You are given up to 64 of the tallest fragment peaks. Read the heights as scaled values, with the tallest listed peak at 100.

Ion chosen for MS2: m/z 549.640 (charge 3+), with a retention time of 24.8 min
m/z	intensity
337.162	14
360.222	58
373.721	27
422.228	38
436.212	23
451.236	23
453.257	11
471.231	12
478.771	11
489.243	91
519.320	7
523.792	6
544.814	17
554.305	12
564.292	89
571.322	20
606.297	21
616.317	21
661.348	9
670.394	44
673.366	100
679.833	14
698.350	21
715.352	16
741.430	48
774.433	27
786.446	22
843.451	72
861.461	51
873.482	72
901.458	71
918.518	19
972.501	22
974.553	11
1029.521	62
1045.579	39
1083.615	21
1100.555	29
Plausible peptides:
- AVAH(cam)QPISIAIEAGGR (outside chance)
- (cam)-AVAHQPISIAIEAGGR (outside chance)
The doubt is over which residue is modified.
Precursor neutral mass: 1645.898 Da
Peaks accounted for, assuming the first:
- 422.228: b_8-H2O++
- 471.231: y_5-H2O
- 478.771: b_9-H2O++
- 489.243: y_5
- 564.292: b_5
- 571.322: b_11-NH3++
- 661.348: b_6
- 673.366: y_7
- 774.433: b_7
- 786.446: y_8
- 843.451: b_8-H2O
- 861.461: b_8
- 873.482: y_9
- 974.553: b_9
- 1045.579: b_10
- 1083.615: y_11

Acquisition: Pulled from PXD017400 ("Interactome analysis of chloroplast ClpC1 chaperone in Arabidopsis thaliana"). The sample comes from Arabidopsis thaliana. Experimental condition: material: rosette leaf, StrepTactin affinity eluate. Digestion: trypsin. The peptides were measured on Q Exactive.